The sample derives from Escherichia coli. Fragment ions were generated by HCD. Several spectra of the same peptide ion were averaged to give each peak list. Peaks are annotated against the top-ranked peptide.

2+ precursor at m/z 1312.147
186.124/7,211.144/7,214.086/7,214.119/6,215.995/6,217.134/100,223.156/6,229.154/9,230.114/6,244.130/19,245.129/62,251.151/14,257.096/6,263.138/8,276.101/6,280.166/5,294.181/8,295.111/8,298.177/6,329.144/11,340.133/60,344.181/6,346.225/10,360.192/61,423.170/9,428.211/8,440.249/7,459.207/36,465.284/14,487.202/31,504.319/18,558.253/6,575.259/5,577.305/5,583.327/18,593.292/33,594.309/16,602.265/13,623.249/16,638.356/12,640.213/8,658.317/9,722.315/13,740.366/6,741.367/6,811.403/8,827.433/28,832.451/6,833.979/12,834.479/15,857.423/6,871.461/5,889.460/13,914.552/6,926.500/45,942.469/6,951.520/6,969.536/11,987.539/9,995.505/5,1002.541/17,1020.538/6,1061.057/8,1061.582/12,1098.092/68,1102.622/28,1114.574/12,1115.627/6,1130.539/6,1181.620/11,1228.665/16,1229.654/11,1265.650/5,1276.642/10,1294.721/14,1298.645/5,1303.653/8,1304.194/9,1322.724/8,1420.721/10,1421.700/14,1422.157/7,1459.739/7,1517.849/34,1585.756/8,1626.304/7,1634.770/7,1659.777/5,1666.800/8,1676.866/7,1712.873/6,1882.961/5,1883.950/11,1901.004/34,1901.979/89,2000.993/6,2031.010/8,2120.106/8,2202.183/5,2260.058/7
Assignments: {"y(5)": 593.292, "y(6) +F": 740.366, "y(7) +A": 811.403, "y(14)": 1634.770, "y(19)": 2260.058, "y(19)^2": 1130.539, "b(2) +HL": 251.151, "b(9)": 1102.622, "b(10) +Y": 1265.650, "b(14)^2": 857.423, "b(16) +VA": 1883.950, "b(16)^2": 942.469, "b(17) +F": 2031.010, "b(3)-H2O": 346.225, "a(2)": 223.156, "precursor-NH3^2": 1303.653}
Top hit: HLLPDLHYIYAFDN[Deamidated]VAFPYGEK
How sure: very likely
Modifications: deamidation on N14; Chemical formula: C127H175N27O34; Source protein: Glutamate racemase (murI, P22634); Species: Escherichia coli